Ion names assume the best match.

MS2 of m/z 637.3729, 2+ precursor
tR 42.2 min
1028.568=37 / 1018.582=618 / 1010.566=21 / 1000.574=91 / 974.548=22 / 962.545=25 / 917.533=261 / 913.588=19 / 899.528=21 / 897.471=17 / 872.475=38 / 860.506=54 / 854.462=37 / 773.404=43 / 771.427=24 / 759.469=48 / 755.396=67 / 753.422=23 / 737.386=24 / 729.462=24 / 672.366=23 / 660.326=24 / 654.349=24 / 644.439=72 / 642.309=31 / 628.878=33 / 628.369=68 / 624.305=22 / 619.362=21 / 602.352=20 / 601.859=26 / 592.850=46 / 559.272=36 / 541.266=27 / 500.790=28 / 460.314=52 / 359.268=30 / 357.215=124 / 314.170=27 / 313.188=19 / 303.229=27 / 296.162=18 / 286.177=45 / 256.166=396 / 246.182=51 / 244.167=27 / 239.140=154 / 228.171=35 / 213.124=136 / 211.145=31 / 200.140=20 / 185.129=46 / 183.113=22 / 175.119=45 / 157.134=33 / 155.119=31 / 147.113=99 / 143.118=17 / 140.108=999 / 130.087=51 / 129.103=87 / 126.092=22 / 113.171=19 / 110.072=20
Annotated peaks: 147.113 = y1 +K, 246.182 = y2 +V, 359.268 = y3 +L, 460.314 = y4 +T, 644.439 = y5 +K(prop), 759.469 = y6 +D, 860.506 = y7 +T, 917.533 = y8 +G, 1018.582 = y9 +T, 601.859 = y10 2+ +K(prop), 256.166 = b2 +AK(prop), 357.215 = b3 +T, 1028.568 = b9, 129.103 = y1-H2O, 130.087 = y1-NH3, 899.528 = y8-H2O, 1000.574 = y9-H2O, 500.790 = y9-H2O 2+, 592.850 = y10-H2O 2+, 239.140 = b2-NH3, 897.471 = b8-H2O, 228.171 = a2, 628.369 = parent-H2O 2+, 286.177 = internal-K(prop)T
Peptide matches:
- AK(prop)TGTDK(prop)TLVK, probability 90%
Mods: propionylation on K2 and propionylation on K7
Intensity explained: 53%
Protein's organism: Homo sapiens

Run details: The sample under study is from Homo sapiens. Experimental condition: strain: U2OS; material: cells (histone gel bands from total extract). Peptides were generated by digestion with trypsin. Acquisition: HCD on Q Exactive HF.